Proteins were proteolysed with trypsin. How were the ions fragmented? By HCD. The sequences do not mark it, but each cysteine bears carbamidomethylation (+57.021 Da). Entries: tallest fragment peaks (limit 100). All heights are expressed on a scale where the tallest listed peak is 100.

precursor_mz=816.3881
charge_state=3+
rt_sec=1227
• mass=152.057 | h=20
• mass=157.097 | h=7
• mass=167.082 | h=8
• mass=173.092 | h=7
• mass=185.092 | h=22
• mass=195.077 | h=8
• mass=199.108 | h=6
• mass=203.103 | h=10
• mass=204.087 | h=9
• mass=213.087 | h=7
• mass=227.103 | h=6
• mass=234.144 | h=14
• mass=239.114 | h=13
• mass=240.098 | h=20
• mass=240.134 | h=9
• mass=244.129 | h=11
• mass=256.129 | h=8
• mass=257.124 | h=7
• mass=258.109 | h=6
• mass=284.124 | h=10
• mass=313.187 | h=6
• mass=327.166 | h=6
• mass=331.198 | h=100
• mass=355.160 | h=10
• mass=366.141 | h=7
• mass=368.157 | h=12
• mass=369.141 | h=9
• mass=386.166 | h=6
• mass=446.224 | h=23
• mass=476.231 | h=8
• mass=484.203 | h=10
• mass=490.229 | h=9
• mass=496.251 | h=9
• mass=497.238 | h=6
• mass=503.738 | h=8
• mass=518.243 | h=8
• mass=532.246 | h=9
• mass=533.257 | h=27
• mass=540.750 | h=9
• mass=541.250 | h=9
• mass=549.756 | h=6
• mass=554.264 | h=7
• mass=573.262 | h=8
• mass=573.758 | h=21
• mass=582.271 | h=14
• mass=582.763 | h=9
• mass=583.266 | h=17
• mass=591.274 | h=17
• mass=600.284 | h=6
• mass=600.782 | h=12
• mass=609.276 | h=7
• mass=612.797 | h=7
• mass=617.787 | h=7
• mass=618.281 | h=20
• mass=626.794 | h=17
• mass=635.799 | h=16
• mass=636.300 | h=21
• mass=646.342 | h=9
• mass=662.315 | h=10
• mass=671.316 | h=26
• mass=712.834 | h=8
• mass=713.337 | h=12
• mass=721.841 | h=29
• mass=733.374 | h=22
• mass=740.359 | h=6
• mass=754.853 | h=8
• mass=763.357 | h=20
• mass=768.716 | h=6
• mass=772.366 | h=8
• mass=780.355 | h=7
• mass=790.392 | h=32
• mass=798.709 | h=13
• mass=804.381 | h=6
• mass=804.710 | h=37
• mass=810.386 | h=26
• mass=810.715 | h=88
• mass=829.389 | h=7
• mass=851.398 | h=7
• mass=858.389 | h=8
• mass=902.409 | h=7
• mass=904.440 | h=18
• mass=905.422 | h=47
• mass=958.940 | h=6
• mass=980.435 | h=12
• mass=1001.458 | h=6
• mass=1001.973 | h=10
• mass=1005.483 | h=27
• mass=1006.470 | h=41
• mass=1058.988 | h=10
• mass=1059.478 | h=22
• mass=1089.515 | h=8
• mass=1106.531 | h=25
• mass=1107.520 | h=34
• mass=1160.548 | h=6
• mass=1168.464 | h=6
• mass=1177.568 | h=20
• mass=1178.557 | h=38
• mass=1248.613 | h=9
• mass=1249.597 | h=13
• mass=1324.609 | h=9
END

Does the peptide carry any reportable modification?
No, nothing to report.

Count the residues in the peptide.
The peptide has 24 residues.

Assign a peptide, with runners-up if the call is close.
QQEKPEGAETTAATTNGSLSDPSK (99%)

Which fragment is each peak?
y3-H2O++ 157.10; internal PS-H2O 167.08; internal TA 173.09; internal PS 185.09; internal PE-CO 199.11; internal TT 203.10; internal DP 213.09; internal PE 227.10; y2+ 234.14; b2-H2O+ 239.11; b2-NH3+ 240.10; internal TAA 244.13; b2+ 257.12; internal QE 258.11; internal PEG 284.12; y3-H2O+ 313.19; y3+ 331.20; internal PEGA 355.16; b3-H2O+ 368.16; b3-NH3+ 369.14; b3+ 386.17; y4+ 446.22; internal PEGAE 484.20; b9-H2O++ 490.23; b4-H2O+ 496.25; b4-NH3+ 497.24; y5+ 533.26; b10-H2O++ 540.75; b10-NH3++ 541.25; b10++ 549.76; b11-H2O++ 591.27; b11++ 600.28; b12-H2O++ 626.79; b12++ 635.80; b12++ iso1 636.30; y6+ 646.34; b13-H2O++ 662.32; b13++ 671.32; b14-H2O++ 712.83; b14-NH3++ 713.34; b14++ 721.84; y7+ 733.37; b6+ 740.36; b15-H2O++ 763.36; b15++ 772.37; b7-NH3+ 780.36; y8+ 790.39; precursor-H2O+++ 810.39; precursor-NH3+++ 810.72; b16++ 829.39; b8-NH3+ 851.40; y9+ 904.44; y20-NH3++ 958.94; b9-NH3+ 980.44; b20++ 1001.46; y10+ 1005.48; b21++ 1058.99; y11-NH3+ 1089.52; y11+ 1106.53; b22++ 1107.52; y12-NH3+ 1160.55; y12+ 1177.57; y13+ 1248.61; b13-NH3+ 1324.61

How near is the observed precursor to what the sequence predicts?
The error is -1.4 ppm, given a calculated m/z of 816.3893.

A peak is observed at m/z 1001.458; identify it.
m/z 1001.458: b20++, the first 20 residues (QQEKPEGAETTAATTNGSLS), charge 2+.

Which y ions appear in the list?
y2, y3, y4, y5, y6, y7, y8, y9, y10, y11, y12 and y13.